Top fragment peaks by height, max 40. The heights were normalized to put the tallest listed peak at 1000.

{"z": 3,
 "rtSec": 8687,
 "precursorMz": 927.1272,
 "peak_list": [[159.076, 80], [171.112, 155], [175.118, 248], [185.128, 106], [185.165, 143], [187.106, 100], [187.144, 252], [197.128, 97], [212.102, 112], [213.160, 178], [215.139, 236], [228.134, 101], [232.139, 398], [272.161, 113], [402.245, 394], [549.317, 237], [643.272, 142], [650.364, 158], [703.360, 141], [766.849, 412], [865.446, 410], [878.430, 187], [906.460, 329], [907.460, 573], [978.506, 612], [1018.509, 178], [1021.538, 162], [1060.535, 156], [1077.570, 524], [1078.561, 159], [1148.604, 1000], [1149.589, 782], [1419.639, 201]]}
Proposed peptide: TLGTPC[Carbamidomethyl]FIDNDANLVAVAEQTFGLGR
ID confidence: 90%
Next best: nothing close
Modifications: carbamidomethylation on C6
Molecular formula: C121H191N33O40S
Error: -1.8 ppm
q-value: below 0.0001
Organism: Ruegeria pomeroyi
Measured neutral mass: 2778.360 Da
Order not shown by the fragments: T1-L2, T4-N13, L14-V15, E19-Q20, G23-L24
Fragment assignments: {"y11+": 1148.604, "y9+": 978.506, "y8+": 907.460, "y10+": 1077.570, "y2+": 232.139, "y4+": 402.245, "a2+": 187.144, "y1+": 175.118, "y5+": 549.317, "b2+": 215.139, "b13+": 1419.639, "LV internal": 213.160, "y6+": 650.364, "y10-NH3+": 1060.535, "LG internal": 171.112, "LV-CO internal": 185.165, "b3+": 272.161, "NL internal": 228.134, "b2-H2O+": 197.128, "GT internal": 159.076}

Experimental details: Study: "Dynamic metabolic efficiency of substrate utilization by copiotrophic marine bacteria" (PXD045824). The study's record names Alteromonas macleodii and Ruegeria pomeroyi DSS-3. Conditions of this sample: strain: DSS-3; material: cells; medium: acetate. The proteins were cleaved with trypsin. What were the spectra measured on? Orbitrap Fusion.